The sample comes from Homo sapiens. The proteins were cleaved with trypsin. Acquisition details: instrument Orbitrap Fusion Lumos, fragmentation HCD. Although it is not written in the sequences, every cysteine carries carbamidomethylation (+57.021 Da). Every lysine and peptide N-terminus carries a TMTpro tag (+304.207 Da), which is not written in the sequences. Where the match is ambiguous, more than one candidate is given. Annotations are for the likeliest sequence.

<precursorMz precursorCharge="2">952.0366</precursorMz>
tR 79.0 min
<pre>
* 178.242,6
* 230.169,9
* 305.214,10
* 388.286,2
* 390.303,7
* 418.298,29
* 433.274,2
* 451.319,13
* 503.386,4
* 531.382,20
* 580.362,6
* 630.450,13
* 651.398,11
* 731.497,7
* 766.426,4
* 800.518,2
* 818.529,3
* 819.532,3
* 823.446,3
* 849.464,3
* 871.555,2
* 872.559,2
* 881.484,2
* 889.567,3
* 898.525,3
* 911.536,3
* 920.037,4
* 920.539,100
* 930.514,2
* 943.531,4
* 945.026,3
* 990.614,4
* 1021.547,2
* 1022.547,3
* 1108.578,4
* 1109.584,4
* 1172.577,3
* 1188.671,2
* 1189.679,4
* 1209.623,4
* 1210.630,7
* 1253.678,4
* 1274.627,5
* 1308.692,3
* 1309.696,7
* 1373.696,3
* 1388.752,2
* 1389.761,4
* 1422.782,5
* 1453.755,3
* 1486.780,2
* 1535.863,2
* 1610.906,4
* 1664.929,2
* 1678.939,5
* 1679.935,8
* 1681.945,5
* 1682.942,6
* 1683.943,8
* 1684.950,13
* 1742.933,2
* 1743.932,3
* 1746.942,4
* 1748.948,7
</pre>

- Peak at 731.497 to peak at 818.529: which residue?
  Gap 87.032: serine (S), residue mass 87.032.

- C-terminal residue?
  Lysine, K.

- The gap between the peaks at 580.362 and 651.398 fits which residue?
  A residue mass of 71.037, that of alanine (A), matches the observed gap of 71.036.

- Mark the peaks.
  m/z 451.319: y1 +K
m/z 580.362: y2 +E
m/z 651.398: y3 +A
m/z 766.426: y4 +D
m/z 1172.577: y8
m/z 418.298: b1 +L
m/z 531.382: b2 +I
m/z 630.450: b3 +V
m/z 731.497: b4 +T
m/z 818.529: b5 +S
m/z 889.567: b6 +A
m/z 990.614: b7 +T
m/z 849.464: y5-CH4SO
m/z 1021.547: y7-CH4SO
m/z 1108.578: y8-CH4SO
m/z 1209.623: y9-CH4SO
m/z 1308.692: y10-CH4SO
m/z 800.518: b5-H2O
m/z 871.555: b6-H2O
m/z 1188.671: b9-CH4SO
m/z 1388.752: b11-CH4SO
m/z 390.303: a1
m/z 503.386: a2
m/z 920.037: precursor-CH4SO++
m/z 943.531: precursor-NH3++
m/z 305.214: whole tag
m/z 1022.547: y7-CH4SO 13C
m/z 1109.584: y8-CH4SO 13C

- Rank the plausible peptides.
  LIVTSATM[+15.9949]DAEK (prob. 99%)